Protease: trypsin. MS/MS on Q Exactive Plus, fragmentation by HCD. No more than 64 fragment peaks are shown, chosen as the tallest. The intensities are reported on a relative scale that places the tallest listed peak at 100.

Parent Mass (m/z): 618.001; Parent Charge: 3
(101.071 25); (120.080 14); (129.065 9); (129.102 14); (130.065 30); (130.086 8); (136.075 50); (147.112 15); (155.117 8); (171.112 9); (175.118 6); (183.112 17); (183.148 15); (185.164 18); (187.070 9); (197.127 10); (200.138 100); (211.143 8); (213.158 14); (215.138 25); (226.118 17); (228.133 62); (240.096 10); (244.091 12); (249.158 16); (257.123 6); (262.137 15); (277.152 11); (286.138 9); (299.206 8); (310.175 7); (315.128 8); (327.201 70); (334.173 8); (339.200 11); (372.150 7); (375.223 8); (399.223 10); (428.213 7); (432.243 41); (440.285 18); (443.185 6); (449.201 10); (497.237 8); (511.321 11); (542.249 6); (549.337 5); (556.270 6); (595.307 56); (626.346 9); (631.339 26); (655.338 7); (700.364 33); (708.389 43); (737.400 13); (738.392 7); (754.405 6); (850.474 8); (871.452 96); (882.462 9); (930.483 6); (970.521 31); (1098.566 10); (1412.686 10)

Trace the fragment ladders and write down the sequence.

The precursor's neutral mass is 1850.981 Da, given m/z 618.001 and charge 3+.

Here is the y series, read from the C-terminus and starting from water plus a proton (19.018):
y1 147.112: +128.094 = K
y2 262.137: +115.025 = D
y3 375.223: +113.086 = L/I
y4 432.243: +57.020 = G
y5 595.307: +163.064 = Y
y6 708.389: +113.082 = L/I
y7 871.452: +163.063 = Y
y8 970.521: +99.069 = V
y? 1412.686: +442.165 = residues not identified by this step
Remainder from the last y ion to MH+: 439.30 = residues not identified by this step

The b series goes from the N-terminus, and its starting value is a proton (1.007):
b2 228.133: +227.126 = a gap that could be A + R, or L/I + N, or Q + V
b3 327.201: +99.068 = V
b4 440.285: +113.084 = L/I
b5 511.321: +71.036 = A
b6 626.346: +115.025 = D
b7 754.405: +128.059 = Q
b8 882.462: +128.057 = Q

Partial sequence: {227.126}VLADQQVYLYGLDK. Mass does not tell L from I, so L stands for either.

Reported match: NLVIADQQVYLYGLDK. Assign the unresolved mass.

- NL: calculated 227.127, observed 227.126
Peptide mass: 1850.978 Da (calculated).

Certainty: 0.99
Matched peaks: Imm-Q (101.07); y1-H2O (129.10); y1-NH3 (130.09); Imm-Y (136.08); y1 (147.11); int(GL) (171.11); int(LV-CO) (185.16); int(AD) (187.07); a2 (200.14); int(LV) (213.16); b2 (228.13); int(DQ) (244.09); int(YL-CO) (249.16); int(QQ) (257.12); y2 (262.14); int(YL) (277.15); int(GLD) (286.14); a3 (299.21); b3-NH3 (310.18); int(ADQ) (315.13); b3 (327.20); int(LYG) (334.17); int(DQQ) (372.15); y3 (375.22); int(VIAD) (399.22); int(IADQ) (428.21); y4 (432.24); b4 (440.29); int(ADQQ) (443.19); int(YGLD) (449.20); int(YLYG) (497.24); b5 (511.32); y5 (595.31); b6 (626.35); y6 (708.39); b7 (754.41); y7 (871.45); b8 (882.46); y8 (970.52); y12 (1412.69)